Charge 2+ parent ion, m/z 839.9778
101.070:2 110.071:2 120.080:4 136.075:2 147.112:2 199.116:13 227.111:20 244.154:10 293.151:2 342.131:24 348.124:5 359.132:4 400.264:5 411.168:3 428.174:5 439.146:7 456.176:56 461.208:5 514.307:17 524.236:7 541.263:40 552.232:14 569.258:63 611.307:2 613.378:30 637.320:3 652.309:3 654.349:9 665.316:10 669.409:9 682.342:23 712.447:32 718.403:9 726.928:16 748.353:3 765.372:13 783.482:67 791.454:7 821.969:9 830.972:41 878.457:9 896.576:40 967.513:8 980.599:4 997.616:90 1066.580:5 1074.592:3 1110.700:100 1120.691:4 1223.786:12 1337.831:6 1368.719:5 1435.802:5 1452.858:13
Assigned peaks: {"147.112": "y1 +K", "400.264": "y3 +RP", "514.307": "y4 +N", "613.378": "y5 +V", "712.447": "y6 +V", "783.482": "y7 +A", "896.576": "y8 +L", "997.616": "y9 +T", "1110.700": "y10 +L", "1223.786": "y11 +I", "1337.831": "y12 +N", "669.409": "y12^2+", "1452.858": "y13 +D", "726.928": "y13^2+", "791.454": "y14^2+ +E", "342.131": "b3 +PED", "456.176": "b4 +N", "569.258": "b5 +I", "682.342": "b6 +L", "967.513": "b9 +TLA", "1066.580": "b10 +V", "1435.802": "b13 +VNR", "718.403": "b13^2+", "980.599": "y9-NH3", "439.146": "b4-NH3", "552.232": "b5-NH3", "665.316": "b6-NH3", "765.372": "b7-H2O", "878.457": "b8-H2O", "541.263": "a5", "654.349": "a6", "830.972": "precursor-H2O^2+"}
Proposed peptide: PEDNILTLAVVNRPK (0.99)
Modified residues: none; Error: -0.2 ppm; Intensity explained: 87%; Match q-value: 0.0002; Organism: Heligmosomoides polygyrus; Termini: one end was not made by the enzyme; Residues the ladder does not order: none

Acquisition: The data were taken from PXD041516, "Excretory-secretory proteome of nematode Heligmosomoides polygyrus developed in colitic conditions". Organism(s): Heligmosomoides polygyrus bakeri. Sample conditions: material: excretory-secretory products; time: L4 stage (6 days post infection). Proteolytic enzyme: trypsin. The peptides were measured on LTQ Orbitrap Elite.